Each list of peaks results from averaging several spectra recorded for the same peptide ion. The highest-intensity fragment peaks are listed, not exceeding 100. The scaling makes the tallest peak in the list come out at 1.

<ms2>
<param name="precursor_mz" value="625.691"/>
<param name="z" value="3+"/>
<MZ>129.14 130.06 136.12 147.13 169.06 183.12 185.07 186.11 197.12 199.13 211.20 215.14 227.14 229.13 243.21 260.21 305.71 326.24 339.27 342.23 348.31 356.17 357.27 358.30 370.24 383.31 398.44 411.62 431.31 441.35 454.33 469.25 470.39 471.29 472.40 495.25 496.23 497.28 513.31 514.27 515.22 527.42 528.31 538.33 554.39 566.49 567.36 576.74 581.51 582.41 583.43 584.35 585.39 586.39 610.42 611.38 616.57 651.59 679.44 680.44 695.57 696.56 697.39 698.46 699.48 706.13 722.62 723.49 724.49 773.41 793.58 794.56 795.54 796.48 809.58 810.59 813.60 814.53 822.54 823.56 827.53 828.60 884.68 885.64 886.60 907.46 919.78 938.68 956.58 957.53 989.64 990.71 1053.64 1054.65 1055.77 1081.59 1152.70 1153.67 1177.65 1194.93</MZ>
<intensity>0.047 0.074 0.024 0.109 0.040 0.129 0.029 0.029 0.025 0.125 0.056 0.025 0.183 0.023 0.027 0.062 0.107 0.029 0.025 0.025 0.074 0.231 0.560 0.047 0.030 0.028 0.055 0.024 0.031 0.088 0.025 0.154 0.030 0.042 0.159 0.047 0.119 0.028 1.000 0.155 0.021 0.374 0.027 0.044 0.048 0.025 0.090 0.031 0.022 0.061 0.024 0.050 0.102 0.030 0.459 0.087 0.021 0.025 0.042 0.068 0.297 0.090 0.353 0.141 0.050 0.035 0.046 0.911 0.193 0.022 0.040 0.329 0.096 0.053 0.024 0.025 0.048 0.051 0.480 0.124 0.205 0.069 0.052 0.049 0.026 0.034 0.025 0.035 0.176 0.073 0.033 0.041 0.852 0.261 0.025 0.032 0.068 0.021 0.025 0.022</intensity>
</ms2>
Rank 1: RAAVDPIVPEELLDPLK (prob. 0.99)
Modified residues: none | Elemental formula: C85H143N21O26 | Calculated monoisotopic mass: 1874.0513 Da | Cleavages seen: 13 of 16 | Residues the ladder does not order: R1-V4
Peak labels: 147.13 y1 | 211.20 b2-NH3 | 243.21 y2-NH3 | 260.21 y2 | 305.71 b6²⁺ | 339.27 y3-H2O | 357.27 y3 | 358.30 y3 13C | 398.44 b4 | 454.33 y4-H2O | 472.40 y4 | 496.23 b5-NH3 | 497.28 b5-NH3 13C | 513.31 b5 | 514.27 b5 13C | 527.42 y9²⁺ | 567.36 y5-H2O | 585.39 y5 | 586.39 y5 13C | 610.42 b6 | 611.38 b6 13C | 680.44 y6-H2O | 695.57 a7 | 698.46 y6 | 699.48 y6 13C | 723.49 b7 | 724.49 b7 13C | 822.54 b8 | 823.56 b8 13C | 827.53 y7 | 828.60 y7 13C | 956.58 y8 | 957.53 y8 13C | 1053.64 y9 | 1054.65 y9 13C | 1152.70 y10 | 1153.67 y10 13C | 1177.65 b11

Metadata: The specimen is from Zea mays. The method of fragmentation was HCD. Fragment tolerance: 0.5 m/z.